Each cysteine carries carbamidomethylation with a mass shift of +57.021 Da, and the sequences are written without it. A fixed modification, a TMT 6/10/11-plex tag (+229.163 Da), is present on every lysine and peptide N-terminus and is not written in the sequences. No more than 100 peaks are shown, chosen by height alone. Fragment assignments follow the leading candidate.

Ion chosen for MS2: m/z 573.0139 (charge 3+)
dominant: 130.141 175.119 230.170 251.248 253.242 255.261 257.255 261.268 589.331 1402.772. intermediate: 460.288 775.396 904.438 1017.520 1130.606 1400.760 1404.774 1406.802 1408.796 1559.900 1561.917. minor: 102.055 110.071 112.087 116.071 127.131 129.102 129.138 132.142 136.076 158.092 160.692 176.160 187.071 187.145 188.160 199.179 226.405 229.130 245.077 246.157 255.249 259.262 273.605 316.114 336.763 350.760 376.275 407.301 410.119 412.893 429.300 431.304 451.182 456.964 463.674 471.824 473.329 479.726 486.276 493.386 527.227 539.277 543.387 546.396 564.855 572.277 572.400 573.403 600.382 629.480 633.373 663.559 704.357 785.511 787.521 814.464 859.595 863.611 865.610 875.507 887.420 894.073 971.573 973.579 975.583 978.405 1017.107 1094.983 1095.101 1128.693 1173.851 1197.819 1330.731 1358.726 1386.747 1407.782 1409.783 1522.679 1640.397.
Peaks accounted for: 175.12 [y(1) +R], 246.16 [y(2) +A], 460.29 [y(4) +TL], 589.33 [y(5) +E], 704.36 [y(6) +D], 775.40 [y(7) +A], 904.44 [y(8) +E], 1017.52 [y(9) +I], 1130.61 [y(10) +L], 350.76 [b(2)(2+) +KL], 407.30 [b(3)(2+) +I], 471.82 [b(4)(2+) +E], 1128.69 [b(6) +AD], 564.86 [b(6)(2+)], 158.09 [y(1)-NH3], 229.13 [y(2)-NH3], 316.11 [internal EAD], 102.06 [imm(E)], 112.09 [imm(R-NH3)], 230.17 [cleaved tag], 127.13 [tag reporter], 129.14 [tag reporter], 130.14 [tag reporter]
What it could be:
#1 KLIEADETLAR, probability 99%
Calculated monoisotopic mass: 1716.0187 Da; Precursor error: +0.7 ppm; Share of listed intensity explained: 30%; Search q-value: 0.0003; From protein: Receptor-interacting serine/threonine-protein kinase 1 (MGAL_10B040088, A0A8B6D6Q9); Residues: 430-440; Taxon: Mytilus galloprovincialis; Measured neutral mass: 1716.020 Da

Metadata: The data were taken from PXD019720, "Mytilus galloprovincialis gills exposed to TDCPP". The material is from Mytilus galloprovincialis. Mediterranean mussels were exposed for 7 and 28 days to seawater (control), an acetone solvent control, or 10 µg/L of the flame retardant TDCPP, and their gill proteomes were compared. Gill protein pools from the six treatments were labelled with TMT 6-plex, with one pool per treatment in each of three multiplexed experiments. Each experiment was split into eight high-pH reversed-phase fractions. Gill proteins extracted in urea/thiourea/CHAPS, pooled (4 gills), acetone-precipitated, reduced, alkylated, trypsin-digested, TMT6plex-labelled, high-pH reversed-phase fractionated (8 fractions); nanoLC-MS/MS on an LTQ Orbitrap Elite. The sample: run type: fraction series; material: gills; mixed conditions: control, solvent control (acetone) and TDCPP 10 µg/L at 7 and 28 days; extract: high pH reversed-phase peptide fraction; fraction: fraction 4. Protease for the digest: trypsin. Instrument used: LTQ Orbitrap Elite.